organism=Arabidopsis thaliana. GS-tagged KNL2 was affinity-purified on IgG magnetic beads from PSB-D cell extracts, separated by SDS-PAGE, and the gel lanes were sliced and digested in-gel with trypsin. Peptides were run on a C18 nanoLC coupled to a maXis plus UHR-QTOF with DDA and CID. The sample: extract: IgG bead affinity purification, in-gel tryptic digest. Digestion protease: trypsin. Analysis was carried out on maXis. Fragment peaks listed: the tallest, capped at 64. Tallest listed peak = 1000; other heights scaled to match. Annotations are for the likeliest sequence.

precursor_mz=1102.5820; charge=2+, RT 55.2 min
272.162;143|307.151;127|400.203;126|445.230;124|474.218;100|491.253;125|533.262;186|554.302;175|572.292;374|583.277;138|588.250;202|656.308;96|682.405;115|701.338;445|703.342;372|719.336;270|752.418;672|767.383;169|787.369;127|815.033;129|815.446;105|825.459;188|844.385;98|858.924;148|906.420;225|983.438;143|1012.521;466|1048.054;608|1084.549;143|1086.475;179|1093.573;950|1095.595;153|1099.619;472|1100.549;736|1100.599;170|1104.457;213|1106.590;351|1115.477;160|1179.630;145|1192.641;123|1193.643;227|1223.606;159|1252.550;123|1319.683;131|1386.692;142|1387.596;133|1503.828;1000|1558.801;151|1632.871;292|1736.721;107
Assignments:
y4: 554.302
b5: 572.292
b6: 701.338
y13^2: 752.418
b9: 1012.521
prec-18^2: 1093.573
y9: 1095.595
y10: 1192.641
y13: 1503.828
y14: 1632.871
ID: ETEIVEPLTPSVLQNLEHR, probable, 90%
Modifications: none
Calculated mass: 2203.1485 Da
Matched intensity: 37%
Backbone bonds with an ion: 5 of 18
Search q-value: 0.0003
Observed mass: 2203.149 Da
Residues whose order the peaks leave open: E1-V5, P7-T9, S11-N15, L16-R19